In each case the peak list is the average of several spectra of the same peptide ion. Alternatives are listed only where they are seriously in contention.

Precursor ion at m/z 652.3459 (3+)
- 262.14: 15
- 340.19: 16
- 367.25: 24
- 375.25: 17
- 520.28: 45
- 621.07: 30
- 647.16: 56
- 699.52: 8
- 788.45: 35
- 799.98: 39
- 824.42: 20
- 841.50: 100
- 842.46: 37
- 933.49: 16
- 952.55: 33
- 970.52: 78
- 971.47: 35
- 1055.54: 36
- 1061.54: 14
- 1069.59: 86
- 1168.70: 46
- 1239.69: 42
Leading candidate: KVEYPVAVVEGHN(deam)NATVK - about even; else KVEYPVAVVEGHNN(deam)ATVK - about even
Positional isomers that this scan does not fully resolve.
Ions assigned, taking the likeliest candidate:
| m/z | ion |
|---|---|
| 340.19 | b(3)-NH3+ |
| 520.28 | b(4)+ |
| 699.52 | b(6)-NH3+ |
| 799.98 | y(15)++ |
| 824.42 | y(8)-NH3+ |
| 841.50 | y(8)+ |
| 842.46 | y(8)+ isotope |
| 970.52 | y(9)+ |
| 971.47 | y(9)+ isotope |
| 1069.59 | y(10)+ |
| 1168.70 | y(11)+ |
| 1239.69 | y(12)+ |

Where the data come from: Organism of origin: Escherichia coli. For these spectra the fragmentation method was HCD. Fragment masses are of low resolution, good to about 0.5 m/z.